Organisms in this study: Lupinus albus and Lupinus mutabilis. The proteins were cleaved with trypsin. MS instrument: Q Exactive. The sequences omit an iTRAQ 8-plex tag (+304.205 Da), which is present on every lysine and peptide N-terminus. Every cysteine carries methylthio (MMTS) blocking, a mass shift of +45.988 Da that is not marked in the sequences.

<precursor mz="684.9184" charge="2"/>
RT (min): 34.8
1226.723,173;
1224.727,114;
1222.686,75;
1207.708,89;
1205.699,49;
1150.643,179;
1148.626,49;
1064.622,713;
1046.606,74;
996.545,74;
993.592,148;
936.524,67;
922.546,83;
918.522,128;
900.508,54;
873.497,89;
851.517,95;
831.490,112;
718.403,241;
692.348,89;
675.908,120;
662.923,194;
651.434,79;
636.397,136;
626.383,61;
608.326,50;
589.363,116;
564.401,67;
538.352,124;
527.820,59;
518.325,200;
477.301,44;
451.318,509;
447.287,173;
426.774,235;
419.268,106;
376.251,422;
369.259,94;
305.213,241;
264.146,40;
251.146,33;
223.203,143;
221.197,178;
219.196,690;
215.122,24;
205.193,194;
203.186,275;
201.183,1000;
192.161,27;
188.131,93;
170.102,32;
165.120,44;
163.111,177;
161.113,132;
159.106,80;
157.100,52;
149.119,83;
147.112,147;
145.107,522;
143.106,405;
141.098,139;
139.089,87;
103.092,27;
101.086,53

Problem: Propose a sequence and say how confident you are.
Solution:
1) AAAAEISK 99%

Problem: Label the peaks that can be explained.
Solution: 451.318 (y1), 376.251 (b1), 718.403 (b5), 305.213 (tag ion), 518.325 (b3), 447.287 (b2), 993.592 (y7), 918.522 (b7), 538.352 (y2), 589.363 (b4), 831.490 (b6), 851.517 (y5), 922.546 (y6), 651.434 (y3), 900.508 (b7-18)

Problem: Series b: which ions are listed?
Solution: b1, b2, b3, b4, b5, b6 and b7.

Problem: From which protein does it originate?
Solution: Putative DREPP family protein (Lalb_Chr15g0083621, A0A6A5PB14, Lupinus albus), residues 24 to 31.